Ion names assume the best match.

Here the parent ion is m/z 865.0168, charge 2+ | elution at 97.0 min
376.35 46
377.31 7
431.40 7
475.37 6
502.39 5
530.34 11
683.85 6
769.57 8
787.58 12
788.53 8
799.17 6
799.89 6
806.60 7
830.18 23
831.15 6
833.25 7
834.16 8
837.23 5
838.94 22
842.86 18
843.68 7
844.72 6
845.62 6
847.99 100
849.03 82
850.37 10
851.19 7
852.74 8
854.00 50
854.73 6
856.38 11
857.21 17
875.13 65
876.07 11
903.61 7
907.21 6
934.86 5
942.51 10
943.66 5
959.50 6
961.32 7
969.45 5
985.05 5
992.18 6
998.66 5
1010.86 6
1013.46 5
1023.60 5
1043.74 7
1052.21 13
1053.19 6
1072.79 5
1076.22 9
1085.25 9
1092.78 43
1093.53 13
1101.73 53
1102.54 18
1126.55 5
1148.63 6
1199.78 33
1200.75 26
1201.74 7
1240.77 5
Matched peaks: 376.35 = y1, 377.31 = y1 13C, 431.40 = b2, 502.39 = a3, 530.34 = b3, 769.57 = y5-H2O, 787.58 = y5, 788.53 = y5 13C, 856.38 = precursor-H2O 2+, 942.51 = b7, 943.66 = b7 13C, 1013.46 = b8, 1126.55 = b9, 1199.78 = y9, 1200.75 = y9 13C
Likeliest peptide: (+229.16)-NSVPLSDALLNK(+229.16) [fairly confident]
PTMs: a TMT 6/10/11-plex tag on the N-terminus and a TMT 6/10/11-plex tag on K12
Calculated monoisotopic mass: 1728.0187 Da
Precursor error: +0.2 ppm
Explained intensity: 21%
Bonds covered: 6 of 11
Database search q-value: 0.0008
Observed mass: 1728.019 Da
Order not shown by the fragments: N1-S2, P4-D7, L10-N11

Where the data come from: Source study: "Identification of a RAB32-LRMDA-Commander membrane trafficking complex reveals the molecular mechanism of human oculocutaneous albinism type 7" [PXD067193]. Biological source: Homo sapiens. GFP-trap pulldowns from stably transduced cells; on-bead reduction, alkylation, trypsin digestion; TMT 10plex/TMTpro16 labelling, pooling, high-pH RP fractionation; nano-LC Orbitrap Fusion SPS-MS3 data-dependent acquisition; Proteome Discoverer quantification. Conditions of this sample: material: GFP-trap pulldown from cultured cells; treatment: GFP-trap pull-down; method: TMT 10plex, high-pH fractionated, SPS-MS3, Proteome Discoverer result file. The sample was digested using trypsin. Dissociation method: CID. Fragment tolerance: 0.5 m/z.